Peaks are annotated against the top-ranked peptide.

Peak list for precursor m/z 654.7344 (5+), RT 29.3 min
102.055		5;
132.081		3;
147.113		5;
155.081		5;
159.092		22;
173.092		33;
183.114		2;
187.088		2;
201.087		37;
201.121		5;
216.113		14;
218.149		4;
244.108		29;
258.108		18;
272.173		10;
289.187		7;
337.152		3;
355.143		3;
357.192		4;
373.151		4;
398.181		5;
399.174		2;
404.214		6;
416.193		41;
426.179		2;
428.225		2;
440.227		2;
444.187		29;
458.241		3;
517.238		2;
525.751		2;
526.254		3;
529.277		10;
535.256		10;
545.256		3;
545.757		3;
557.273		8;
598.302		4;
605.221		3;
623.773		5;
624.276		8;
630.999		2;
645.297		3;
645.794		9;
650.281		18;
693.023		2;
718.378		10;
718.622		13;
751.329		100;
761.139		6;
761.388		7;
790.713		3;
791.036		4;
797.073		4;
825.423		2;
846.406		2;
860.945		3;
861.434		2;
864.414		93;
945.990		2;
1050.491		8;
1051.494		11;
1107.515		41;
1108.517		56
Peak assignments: y1+ +K (147.113) | y14++ (825.423) | y15++ +A (860.945) | y17++ +GI (945.990) | y17+++ (630.999) | y18+++ +W (693.023) | y22+++ (797.073) | b7-NH3+ (751.329) | b8-NH3+ (864.414) | a1+ (102.055) | a2+ (201.121) | internal-WGI (357.192) | imm W (159.092)
Leading candidate: EVGNPDRIPGSAWGIAHEFGHVNQVRPAMK (0.60) or something unlisted (0.40)
Observed mass: 3268.636 Da

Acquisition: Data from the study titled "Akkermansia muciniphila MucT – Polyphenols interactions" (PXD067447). The sample was sourced from Akkermansia muciniphila ATCC BAA-835. Sample details: strain: MucT (ATCC BAA-835); material: cells; medium: basal medium; treatment: vehicle control; time: 12 h. The peptides come from proteins digested with trypsin. Spectra from Orbitrap Exploris 480, fragmentation method HCD.